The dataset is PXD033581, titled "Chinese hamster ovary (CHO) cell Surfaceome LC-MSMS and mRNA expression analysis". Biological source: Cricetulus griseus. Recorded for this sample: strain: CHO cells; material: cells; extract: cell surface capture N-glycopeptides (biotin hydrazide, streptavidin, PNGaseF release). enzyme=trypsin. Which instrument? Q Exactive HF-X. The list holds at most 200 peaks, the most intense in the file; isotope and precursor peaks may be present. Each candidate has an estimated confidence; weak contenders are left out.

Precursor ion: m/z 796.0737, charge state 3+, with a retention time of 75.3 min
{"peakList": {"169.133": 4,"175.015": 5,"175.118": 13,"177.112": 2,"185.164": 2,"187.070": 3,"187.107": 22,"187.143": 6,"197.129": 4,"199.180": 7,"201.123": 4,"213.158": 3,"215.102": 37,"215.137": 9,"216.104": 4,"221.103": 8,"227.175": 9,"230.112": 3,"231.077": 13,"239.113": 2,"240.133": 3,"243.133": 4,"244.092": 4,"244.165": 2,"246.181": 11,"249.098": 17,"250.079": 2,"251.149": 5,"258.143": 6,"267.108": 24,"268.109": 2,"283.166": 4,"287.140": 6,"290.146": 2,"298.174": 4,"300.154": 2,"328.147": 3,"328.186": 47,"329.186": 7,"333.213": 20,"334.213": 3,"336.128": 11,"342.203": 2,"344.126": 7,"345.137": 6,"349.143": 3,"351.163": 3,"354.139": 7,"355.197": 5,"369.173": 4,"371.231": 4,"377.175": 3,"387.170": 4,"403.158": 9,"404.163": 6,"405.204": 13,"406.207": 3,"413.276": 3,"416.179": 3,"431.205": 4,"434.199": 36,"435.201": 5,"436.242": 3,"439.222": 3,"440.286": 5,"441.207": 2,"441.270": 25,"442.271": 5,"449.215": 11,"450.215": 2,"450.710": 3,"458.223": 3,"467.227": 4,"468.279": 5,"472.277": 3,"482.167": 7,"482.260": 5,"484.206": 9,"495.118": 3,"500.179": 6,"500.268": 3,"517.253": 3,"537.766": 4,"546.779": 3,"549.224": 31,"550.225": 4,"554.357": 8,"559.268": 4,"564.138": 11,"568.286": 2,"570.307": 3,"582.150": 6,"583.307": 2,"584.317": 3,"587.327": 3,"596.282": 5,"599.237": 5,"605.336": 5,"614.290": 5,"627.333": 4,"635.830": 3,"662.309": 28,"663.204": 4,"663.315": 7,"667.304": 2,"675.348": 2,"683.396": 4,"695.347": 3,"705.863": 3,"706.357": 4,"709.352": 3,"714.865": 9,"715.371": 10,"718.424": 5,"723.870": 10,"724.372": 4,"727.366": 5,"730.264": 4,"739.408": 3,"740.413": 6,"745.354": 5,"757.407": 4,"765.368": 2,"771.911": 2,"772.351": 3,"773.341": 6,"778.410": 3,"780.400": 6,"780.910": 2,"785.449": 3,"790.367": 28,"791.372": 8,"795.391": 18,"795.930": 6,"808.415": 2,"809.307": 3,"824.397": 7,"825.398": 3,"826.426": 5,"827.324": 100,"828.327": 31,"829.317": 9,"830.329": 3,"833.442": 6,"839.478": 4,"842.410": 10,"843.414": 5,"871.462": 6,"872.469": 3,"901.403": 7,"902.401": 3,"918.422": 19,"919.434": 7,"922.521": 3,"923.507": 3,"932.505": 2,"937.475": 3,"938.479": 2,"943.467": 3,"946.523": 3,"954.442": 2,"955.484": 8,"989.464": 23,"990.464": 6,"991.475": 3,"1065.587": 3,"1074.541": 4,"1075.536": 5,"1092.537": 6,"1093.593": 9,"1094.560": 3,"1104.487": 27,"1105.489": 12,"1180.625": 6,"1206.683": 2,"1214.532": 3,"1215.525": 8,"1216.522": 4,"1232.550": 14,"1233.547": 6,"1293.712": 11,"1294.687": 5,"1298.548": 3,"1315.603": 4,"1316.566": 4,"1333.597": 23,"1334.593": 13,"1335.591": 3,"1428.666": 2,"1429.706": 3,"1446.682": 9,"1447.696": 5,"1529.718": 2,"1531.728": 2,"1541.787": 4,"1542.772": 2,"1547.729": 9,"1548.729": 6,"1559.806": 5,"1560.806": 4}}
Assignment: DVLLLEGVTLTQDAQQLN[Deamidated]GSDR, 99%
PTMs: deamidation on N18 | Formula: C100H168N28O39 | Calculated monoisotopic mass: 2385.2023 Da | Order taken from the database: D1-V2
What each peak is: 175.12 y1, 290.15 y2, 377.18 y3, 434.20 y4, 549.22 y5, 662.31 y6, 790.37 y7, 918.42 y8, 989.46 y9, 1104.49 y10, 1232.55 y11, 1333.60 y12, 667.30 y12^2, 1446.68 y13, 1547.73 y14, 215.10 b2, 328.19 b3, 441.27 b4, 554.36 b5, 683.40 b6, 740.41 b7, 772.35 y7-H2O, 773.34 y7-NH3, 387.17 y7-NH3^2, 901.40 y8-NH3, 450.71 y8-H2O^2, 1214.53 y11-H2O, 1215.53 y11-NH3, 1316.57 y12-NH3, 1428.67 y13-H2O, 1529.72 y14-H2O, 765.37 y14-H2O^2, 922.52 b9-H2O, 187.11 a2, 413.28 a4, 185.16 internal VL-CO, 187.07 internal EG, 187.14 internal TL-CO, 197.13 internal TL-H2O, 199.18 internal LL-CO, 201.12 internal VT, 213.16 internal VL, 215.14 internal TL, 227.18 internal LL, 230.11 internal TQ, 240.13 internal GVT-H2O, 243.13 internal LE, 244.09 internal QD, 258.14 internal GVT, 300.15 internal LEG, 345.14 internal TQD, 371.23 internal GVTL, 416.18 internal TQDA, 458.22 internal LTQD, 216.10 b2+i, 329.19 b3+i, 435.20 y4+i, 442.27 b4+i, 550.23 y5+i, 663.32 y6+i, 791.37 y7+i, 902.40 y8-NH3+i, 919.43 y8+i, 990.46 y9+i, 991.48 y9+2i, 1105.49 y10+i, 1216.52 y11-NH3+i, 1233.55 y11+i, 1334.59 y12+i, 1335.59 y12+2i, 1447.70 y13+i, 1548.73 y14+i